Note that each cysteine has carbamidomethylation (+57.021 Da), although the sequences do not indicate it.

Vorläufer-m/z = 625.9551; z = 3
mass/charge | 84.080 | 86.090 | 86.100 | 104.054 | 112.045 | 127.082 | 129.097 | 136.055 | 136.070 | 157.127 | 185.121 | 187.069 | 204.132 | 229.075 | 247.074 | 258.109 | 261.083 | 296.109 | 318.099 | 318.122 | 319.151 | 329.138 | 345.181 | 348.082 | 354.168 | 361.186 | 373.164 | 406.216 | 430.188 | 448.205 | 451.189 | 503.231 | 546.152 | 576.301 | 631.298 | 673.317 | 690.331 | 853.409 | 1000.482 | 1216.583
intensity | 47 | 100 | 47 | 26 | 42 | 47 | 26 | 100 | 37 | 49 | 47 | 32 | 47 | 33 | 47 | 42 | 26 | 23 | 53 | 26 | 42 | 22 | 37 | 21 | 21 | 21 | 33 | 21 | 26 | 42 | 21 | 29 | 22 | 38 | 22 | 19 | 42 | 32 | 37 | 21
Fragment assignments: y2 at 204.132; imm. K-NH3 at 84.080; DAA internal at 258.109; y4 at 448.205; y6 at 690.331; y5 at 576.301; y8 at 1000.482; y7 at 853.409; imm. M at 104.054; y4-H2O at 430.188; y6-NH3 at 673.317
Best candidate: LAMDAASSEFYNKEDGK
Reliability: probable
Alternative assignments: none found
Chemical formula: C80H122N20O30S; Error: +4.2 ppm; Explained intensity: 27%; Source protein: Enolase (eno, P37869); Residues: 239-255; Observed mass: 1874.843 Da

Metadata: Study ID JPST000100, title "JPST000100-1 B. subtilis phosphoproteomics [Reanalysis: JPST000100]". Source organism: Bacillus subtilis. Experimental condition: extract: phosphopeptide enrichment. The protease here was trypsin. MS instrument: TripleTOF 5600.